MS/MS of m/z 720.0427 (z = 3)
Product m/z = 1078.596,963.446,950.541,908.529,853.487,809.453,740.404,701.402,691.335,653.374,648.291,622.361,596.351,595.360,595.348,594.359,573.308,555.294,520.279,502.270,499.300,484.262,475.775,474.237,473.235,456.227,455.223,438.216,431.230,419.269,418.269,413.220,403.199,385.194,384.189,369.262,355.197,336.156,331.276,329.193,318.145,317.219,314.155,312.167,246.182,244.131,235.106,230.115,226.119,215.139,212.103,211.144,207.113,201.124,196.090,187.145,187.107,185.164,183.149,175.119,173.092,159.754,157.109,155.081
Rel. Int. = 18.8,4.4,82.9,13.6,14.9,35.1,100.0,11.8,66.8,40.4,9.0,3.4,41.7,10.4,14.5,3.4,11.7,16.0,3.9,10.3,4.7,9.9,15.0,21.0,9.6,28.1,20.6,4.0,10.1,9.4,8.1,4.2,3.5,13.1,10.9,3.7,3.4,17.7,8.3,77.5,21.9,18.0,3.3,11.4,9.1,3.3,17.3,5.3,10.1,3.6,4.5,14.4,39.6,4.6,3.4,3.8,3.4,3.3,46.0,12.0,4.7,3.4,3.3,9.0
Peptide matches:
1) SFTLASSETGVGAPISGPGIPGR, secure
Modified residues: none
Calculated monoisotopic mass: 2157.1066 Da
Cleavages seen: 12 of 22
Organism: Homo sapiens
Observed mass: 2157.106 Da
Explained peaks: 155.081 internal GP; 157.109 y1-H2O+; 175.119 y1+; 183.149 internal PI-CO; 187.145 internal TL-CO; 201.124 internal IS; 207.113 a2+; 211.144 internal PI; 212.103 internal GPG; 215.139 internal TL; 226.119 internal GAP; 235.106 b2+; 312.167 y3-NH3+; 318.145 b3-H2O+; 329.193 y3+; 336.156 b3+; 355.197 internal PISG; 431.230 b4-H2O+; 475.775 y10++; 499.300 y5+; 502.270 b5-H2O+; 520.279 b5+; 596.351 y6+; 653.374 y7+; 740.404 y8+; 853.487 y9+; 950.541 y10+; 963.446 b10-H2O+; 1078.596 y12+

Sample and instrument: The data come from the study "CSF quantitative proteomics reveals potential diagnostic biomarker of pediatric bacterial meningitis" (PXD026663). In terms of species, the sample is from Homo sapiens. Sample details: material: cerebrospinal fluid. Enzymatic digestion was performed using trypsin. Instrument of acquisition: Q Exactive. The software merged each recognised isotope cluster into one peak at charge 1.